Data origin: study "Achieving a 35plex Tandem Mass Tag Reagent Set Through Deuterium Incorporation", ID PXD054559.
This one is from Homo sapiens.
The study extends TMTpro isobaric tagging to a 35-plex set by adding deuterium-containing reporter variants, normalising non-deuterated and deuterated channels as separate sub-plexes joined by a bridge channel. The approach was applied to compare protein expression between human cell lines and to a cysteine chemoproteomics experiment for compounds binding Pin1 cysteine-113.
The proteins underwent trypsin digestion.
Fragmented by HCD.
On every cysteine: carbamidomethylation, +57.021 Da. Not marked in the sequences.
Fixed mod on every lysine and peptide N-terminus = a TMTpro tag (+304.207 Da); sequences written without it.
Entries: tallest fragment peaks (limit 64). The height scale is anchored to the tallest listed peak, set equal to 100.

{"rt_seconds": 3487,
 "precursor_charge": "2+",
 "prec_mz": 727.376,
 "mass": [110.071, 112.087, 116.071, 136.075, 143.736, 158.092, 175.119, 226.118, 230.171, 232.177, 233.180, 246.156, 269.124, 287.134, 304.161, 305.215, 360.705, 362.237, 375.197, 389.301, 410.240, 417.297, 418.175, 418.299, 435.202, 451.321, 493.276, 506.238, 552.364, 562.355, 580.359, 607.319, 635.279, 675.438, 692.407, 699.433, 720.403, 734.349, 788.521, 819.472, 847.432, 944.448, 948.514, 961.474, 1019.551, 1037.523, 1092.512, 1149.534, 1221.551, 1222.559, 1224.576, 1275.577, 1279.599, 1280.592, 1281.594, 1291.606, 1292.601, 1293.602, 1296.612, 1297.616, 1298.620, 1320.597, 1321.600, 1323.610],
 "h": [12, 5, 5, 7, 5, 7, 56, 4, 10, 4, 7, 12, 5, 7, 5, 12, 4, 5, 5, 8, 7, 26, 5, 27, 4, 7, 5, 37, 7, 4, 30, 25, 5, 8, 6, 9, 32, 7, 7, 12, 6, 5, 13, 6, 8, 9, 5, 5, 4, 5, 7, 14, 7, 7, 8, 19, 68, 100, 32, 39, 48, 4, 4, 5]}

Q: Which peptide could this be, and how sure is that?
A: GMNIVEAMER 99%

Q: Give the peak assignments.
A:
112.087 imm R-NH3
158.092 y1-NH3
175.119 y1
287.134 y2-NH3
304.161 y2
305.215 cleaved tag
362.237 b1
418.175 y3-NH3
435.202 y3
493.276 b2
506.238 y4
607.319 b3
635.279 y5
692.407 a4
720.403 b4
734.349 y6
819.472 b5
847.432 y7
944.448 y8-NH3
948.514 b6
961.474 y8
1019.551 b7
1092.512 y9

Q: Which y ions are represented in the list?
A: y1, y2, y3, y4, y5, y6, y7, y8 and y9.

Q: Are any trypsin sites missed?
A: No site was missed.

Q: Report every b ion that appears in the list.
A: b1, b2, b3, b4, b5, b6 and b7.